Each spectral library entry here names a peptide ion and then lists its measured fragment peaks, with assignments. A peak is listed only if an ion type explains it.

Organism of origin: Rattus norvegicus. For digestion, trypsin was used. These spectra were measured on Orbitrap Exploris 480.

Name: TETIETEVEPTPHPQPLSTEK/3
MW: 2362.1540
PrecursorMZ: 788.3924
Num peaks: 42
129.102 216 y1-H2O
147.113 183 y1
171.113 88 internal PT-CO
187.144 431 internal TI-CO
199.108 61 internal PT
201.123 76 internal LS
203.103 530 a2
207.124 59 internal PH-CO
215.139 204 internal TI
226.119 54 internal PQ
229.118 121 internal EV
231.098 991 b2
235.119 157 internal PH
243.134 71 internal IE
276.155 57 y2
314.135 498 b3-H2O
330.166 97 internal TEV
332.145 485 b3
344.182 114 internal ETI
360.140 159 internal ETE
377.204 75 y3
399.224 107 internal PLST
427.219 199 b4-H2O
445.229 69 b4
459.209 118 internal ETEV
464.235 106 y4
556.261 110 b5-H2O
574.270 51 b5
674.372 301 y6
780.407 154 y14^2
899.483 652 y8
1016.515 75 y18^2
1036.544 114 y9
1133.595 623 y10
1234.638 51 y11
1331.696 999 y12
1442.728 299 y13-H2O
1460.737 201 y13
1559.804 69 y14
1688.850 132 y15
1789.897 270 y16
1918.940 225 y17
Match confidence: confident

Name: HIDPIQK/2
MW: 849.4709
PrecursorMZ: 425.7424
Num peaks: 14
129.102 999 y1-H2O
147.113 399 y1
223.155 250 a2
251.150 197 b2
257.161 81 y2-H2O
258.145 177 y2-NH3
275.172 78 y2
366.177 233 b3
463.229 147 b4
485.308 147 y4
548.321 47 a5
576.317 93 b5
600.335 67 y5
713.423 39 y6
Match confidence: confident